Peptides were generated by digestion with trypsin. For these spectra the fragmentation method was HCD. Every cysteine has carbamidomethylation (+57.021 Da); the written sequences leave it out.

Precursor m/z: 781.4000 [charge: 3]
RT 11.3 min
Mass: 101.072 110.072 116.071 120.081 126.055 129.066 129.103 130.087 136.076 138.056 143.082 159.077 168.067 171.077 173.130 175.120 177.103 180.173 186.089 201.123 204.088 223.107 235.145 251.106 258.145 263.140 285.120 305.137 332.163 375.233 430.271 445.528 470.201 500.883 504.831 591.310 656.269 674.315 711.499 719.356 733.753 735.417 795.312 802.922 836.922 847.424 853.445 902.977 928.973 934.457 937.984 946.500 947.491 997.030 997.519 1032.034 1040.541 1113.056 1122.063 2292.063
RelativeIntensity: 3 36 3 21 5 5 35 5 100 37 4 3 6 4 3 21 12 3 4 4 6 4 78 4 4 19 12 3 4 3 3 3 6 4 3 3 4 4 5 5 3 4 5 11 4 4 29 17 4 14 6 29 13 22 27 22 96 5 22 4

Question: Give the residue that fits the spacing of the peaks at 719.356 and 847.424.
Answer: Gap: 128.068 | Match: glutamine (Q) | Residue mass: 128.059

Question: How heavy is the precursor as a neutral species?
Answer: The value is 2341.178 Da, the product of (m/z − 1.00728) and 3.

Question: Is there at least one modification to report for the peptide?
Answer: The answer is no.

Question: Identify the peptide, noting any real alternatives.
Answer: VYSTSVTGSREIKSQQSEVTR (confidence 99%)

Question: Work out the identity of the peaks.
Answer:
136.08: immonium Y
1040.54: y19^2
235.15: a2
853.45: y15^2
946.50: y17^2
1122.06: y20^2
1032.03: y19-NH3^2
997.03: y18^2
175.12: y1
263.14: b2
902.98: y16^2
934.46: y8
802.92: y14^2
937.98: y17-NH3^2
719.36: y6
1113.06: y20-H2O^2
258.15: int(VTG)
332.16: b3-H2O
847.42: y7
201.12: int(VT)
375.23: y3
591.31: y5
173.13: int(VT-CO)
159.08: int(TG)
101.07: immonium Q

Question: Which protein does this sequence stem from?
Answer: SH3 domain-binding glutamic acid-rich-like protein 3 (SH3BGRL3, Q9H299), residues 6 to 26.